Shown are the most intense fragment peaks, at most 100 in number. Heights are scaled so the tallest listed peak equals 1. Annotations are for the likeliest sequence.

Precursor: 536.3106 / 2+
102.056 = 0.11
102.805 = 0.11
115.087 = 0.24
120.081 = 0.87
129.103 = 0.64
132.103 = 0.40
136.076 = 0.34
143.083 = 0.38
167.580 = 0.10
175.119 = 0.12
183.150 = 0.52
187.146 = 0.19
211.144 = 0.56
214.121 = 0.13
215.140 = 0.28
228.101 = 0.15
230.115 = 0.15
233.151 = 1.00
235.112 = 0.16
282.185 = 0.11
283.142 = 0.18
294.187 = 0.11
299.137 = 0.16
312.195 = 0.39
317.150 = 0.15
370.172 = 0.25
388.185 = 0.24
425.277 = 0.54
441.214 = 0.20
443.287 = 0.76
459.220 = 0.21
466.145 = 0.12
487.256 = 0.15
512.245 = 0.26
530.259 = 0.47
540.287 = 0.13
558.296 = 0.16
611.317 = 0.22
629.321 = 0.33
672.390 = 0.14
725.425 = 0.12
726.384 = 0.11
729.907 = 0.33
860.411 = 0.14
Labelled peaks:
y1 +L: 132.103
y2 +T: 233.151
y4 +PL: 443.287
b2 +AA: 143.083
b3 +S: 230.115
b4 +S: 317.150
b5 +A: 388.185
b6 +A: 459.220
b7 +A: 530.259
b9 +VP: 726.384
y2-H2O: 215.140
y4-H2O: 425.277
b4-H2O: 299.137
b5-H2O: 370.172
b6-H2O: 441.214
b7-H2O: 512.245
b8-H2O: 611.317
a2: 115.087
internal-PL-CO: 183.150
internal-PL: 211.144
internal-AAA: 214.121
internal-PLT: 312.195
Leading candidate: AASSAAAVPLTL - 99%
Modifications: none | Chemical formula: C47H82N12O16 | Theoretical neutral mass: 1070.5972 Da | Error: +8.8 ppm | Observed mass: 1070.607 Da | Termini: one end was not made by the enzyme | Order not fixed by the main ion series: none

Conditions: The sample derives from Desulfofundulus sp. TPOSR. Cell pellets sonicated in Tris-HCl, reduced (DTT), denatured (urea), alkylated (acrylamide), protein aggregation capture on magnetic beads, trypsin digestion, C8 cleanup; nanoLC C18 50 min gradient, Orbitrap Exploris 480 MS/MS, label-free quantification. Conditions of this sample: strain: TPOSR (DSM 110707); genome: GCF_011393055.1; material: cells; treatment: lactate (20 mM) as electron donor; time: mid-exponential phase. Enzyme used for proteolysis: trypsin. Fragmentation: HCD; instrument: Orbitrap Exploris 480.